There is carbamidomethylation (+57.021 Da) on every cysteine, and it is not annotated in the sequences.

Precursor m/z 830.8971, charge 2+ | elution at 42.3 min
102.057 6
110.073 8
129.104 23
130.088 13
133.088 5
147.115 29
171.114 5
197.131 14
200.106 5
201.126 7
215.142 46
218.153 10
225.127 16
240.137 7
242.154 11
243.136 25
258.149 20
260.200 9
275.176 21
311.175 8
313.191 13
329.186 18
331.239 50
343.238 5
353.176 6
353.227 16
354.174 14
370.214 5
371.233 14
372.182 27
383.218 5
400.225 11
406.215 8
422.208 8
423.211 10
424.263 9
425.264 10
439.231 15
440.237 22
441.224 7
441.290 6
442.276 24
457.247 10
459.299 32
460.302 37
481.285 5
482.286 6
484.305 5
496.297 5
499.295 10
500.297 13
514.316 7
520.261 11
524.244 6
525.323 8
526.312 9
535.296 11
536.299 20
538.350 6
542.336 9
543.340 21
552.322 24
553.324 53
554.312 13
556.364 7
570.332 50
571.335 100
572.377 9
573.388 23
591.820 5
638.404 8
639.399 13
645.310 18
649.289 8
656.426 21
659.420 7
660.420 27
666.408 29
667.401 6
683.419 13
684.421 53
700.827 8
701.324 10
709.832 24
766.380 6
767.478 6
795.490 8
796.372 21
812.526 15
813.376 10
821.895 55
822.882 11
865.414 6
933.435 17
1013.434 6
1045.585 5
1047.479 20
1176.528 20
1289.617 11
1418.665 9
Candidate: EIELENHFENMGAK
Estimated probability: 99%
Next best: none found
Elemental formula: C71H109N19O25S; Monoisotopic mass: 1659.7563 Da; Precursor error: +14.1 ppm; Intensity explained: 33%; Organism: Carnobacterium divergens; Measured neutral mass: 1659.780 Da
Interpreted peaks:
* 102.057 = a1
* 110.073 = immonium H
* 129.104 = y1-H2O
* 130.088 = y1-NH3
* 147.115 = y1
* 201.126 = y2-NH3
* 215.142 = a2
* 218.153 = y2
* 225.127 = b2-H2O
* 243.136 = b2
* 258.149 = y3-NH3
* 275.176 = y3
* 354.174 = b3-H2O
* 372.182 = b3
* 406.215 = y4
* 520.261 = y5
* 524.244 = y9++
* 645.310 = y11++
* 700.827 = y12-H2O++
* 701.324 = y12-NH3++
* 709.832 = y12++
* 766.380 = y13++
* 796.372 = y7
* 821.895 = precursor-H2O++
* 865.414 = b7
* 933.435 = y8
* 1047.479 = y9
* 1176.528 = y10
* 1289.617 = y11
* 1418.665 = y12

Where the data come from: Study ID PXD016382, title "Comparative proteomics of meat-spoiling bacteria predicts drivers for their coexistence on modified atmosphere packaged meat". Cleaved with trypsin. Mass spectrometer: Q Exactive HF-X. Fragmentation method: HCD.